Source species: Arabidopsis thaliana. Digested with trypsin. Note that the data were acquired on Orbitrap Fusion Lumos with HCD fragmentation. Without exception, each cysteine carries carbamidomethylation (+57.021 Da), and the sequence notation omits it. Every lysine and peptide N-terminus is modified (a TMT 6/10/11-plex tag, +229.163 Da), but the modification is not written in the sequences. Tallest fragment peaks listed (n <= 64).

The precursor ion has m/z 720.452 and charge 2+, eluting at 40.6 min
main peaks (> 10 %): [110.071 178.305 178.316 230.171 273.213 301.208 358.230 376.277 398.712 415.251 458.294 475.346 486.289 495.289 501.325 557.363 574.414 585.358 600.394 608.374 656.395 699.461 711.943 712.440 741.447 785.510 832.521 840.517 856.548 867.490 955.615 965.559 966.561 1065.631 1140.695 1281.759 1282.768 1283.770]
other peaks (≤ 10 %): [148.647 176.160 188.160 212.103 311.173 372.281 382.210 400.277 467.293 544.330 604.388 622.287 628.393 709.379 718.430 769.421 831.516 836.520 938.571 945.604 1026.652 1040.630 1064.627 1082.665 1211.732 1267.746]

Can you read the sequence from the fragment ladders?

Precursor at m/z 720.452 and 2+, hence neutral mass 1438.889 Da.

Take water plus a proton (19.018) as the start and read the y series from the C-terminus:
y1 376.277: +357.259 = K(+229.16)
y2 475.346: +99.069 = V
y3 604.388: +129.042 = E
y4 741.447: +137.059 = H
y5 840.517: +99.070 = V
y7 1040.630: +200.113 = a gap (could be L/I + S, or T + V, in either order)
MH+ - last y ion: 399.27 = a gap (could be A + V, or G + L/I, after taking off the terminal +229.16, in either order)

From a start of one proton (1.007), the b ions read from the N-terminal end:
b2 400.277: +399.270 = a gap (could be A + V, or G + L/I, after taking off the terminal +229.16, in either order)
b3 501.325: +101.048 = T
b4 600.394: +99.069 = V
b5 699.461: +99.067 = V
b6 836.520: +137.059 = H
b7 965.559: +129.039 = E
b8 1064.627: +99.068 = V
Between the last b ion and the whole peptide (MH+ - H2O): 357.26 = K(+229.16)

Reading, N- to C-terminus: {399.270}TVVHEVK (unresolved stretches are given as masses).

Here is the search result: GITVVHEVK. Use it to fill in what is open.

- [TMT6plex]-GI: calculated 399.268, observed 399.270
Whole peptide: calculated 1438.891 Da, measured 1438.889.

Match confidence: 0.99
Ions assigned: 230.171 intact tag, 376.277 y(1)+, 475.346 y(2)+, 741.447 y(4)+, 600.394 b(4)+, 965.559 b(7)+, 501.325 b(3)+, 110.071 immonium H, 711.943 precursor-NH3++, 699.461 b(5)+, 840.517 y(5)+, 604.388 y(3)+, 836.520 b(6)+, 1064.627 b(8)+, 1040.630 y(7)+, 372.281 a(2)+, 400.277 b(2)+
Apparently also in the isolation window: ANAVAPNVVK (2+, m/z 720.95): 415.251 b(2)+, 486.289 b(3)+, 574.414 y(3)+, 585.358 b(4)+, 656.395 b(5)+, 785.510 y(5)+, 856.548 y(6)+, 867.490 b(7)+, 955.615 y(7)+, 966.561 b(8)+, 1026.652 y(8)+, 1065.631 b(9)+, 1140.695 y(9)+